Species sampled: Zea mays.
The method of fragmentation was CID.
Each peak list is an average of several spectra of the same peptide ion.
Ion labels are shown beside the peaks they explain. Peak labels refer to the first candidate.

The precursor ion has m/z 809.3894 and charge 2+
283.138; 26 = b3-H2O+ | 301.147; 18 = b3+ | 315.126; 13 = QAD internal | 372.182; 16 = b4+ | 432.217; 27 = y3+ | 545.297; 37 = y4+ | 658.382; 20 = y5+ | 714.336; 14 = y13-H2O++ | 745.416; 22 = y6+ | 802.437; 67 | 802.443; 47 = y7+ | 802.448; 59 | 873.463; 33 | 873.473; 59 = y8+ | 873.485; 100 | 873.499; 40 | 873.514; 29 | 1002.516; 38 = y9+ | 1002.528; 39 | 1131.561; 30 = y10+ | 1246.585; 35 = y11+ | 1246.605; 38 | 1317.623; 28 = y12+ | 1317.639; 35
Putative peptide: ATQADEEAGSLLQER (0.99)
Modified residues: none
Chemical formula: C65H108N20O28
Backbone bonds with an ion: 10 of 14
Order not shown by the fragments: A1-Q3, Q13-R15